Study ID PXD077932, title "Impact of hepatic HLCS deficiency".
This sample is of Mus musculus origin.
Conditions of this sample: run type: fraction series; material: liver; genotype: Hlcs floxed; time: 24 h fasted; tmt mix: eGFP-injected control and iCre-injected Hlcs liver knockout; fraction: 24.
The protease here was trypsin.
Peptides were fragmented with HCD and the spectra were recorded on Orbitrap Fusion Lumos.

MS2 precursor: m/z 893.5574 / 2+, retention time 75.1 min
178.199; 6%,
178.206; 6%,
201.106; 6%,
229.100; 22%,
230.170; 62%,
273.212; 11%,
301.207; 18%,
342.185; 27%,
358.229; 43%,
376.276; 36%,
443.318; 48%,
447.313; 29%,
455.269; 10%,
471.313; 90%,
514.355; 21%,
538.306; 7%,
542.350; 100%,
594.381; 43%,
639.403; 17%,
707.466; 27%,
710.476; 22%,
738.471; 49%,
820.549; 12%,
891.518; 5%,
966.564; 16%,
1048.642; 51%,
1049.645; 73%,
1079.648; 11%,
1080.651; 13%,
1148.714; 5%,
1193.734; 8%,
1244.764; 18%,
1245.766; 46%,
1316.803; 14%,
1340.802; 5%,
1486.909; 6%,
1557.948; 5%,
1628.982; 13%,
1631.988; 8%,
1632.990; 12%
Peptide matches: {"[TMT6plex]-AGLAPVPMIIFAK[TMT6plex]": 0.99}
Modified residues: a TMT 6/10/11-plex tag on the N-terminus and a TMT 6/10/11-plex tag on K13; Formula: C80[13C]8H146N16[15N]2O18S; Bonds covered: 11 of 12; Taxon: Mus musculus; Order not fixed by the main ion series: P7-M8
Assignments: 201.106 -> internal PM-CO, 229.100 -> internal PM, 230.170 -> whole tag, 273.212 -> a1, 301.207 -> b1, 342.185 -> internal PMI, 358.229 -> b2, 376.276 -> y1, 443.318 -> a3, 447.313 -> y2, 455.269 -> internal PMII, 471.313 -> b3, 514.355 -> a4, 538.306 -> internal PVPMI, 542.350 -> b4, 594.381 -> y3, 639.403 -> b5, 707.466 -> y4, 710.476 -> a6, 738.471 -> b6, 820.549 -> y5, 966.564 -> b8, 1048.642 -> y7, 1079.648 -> b9, 1080.651 -> b9 13C, 1244.764 -> y9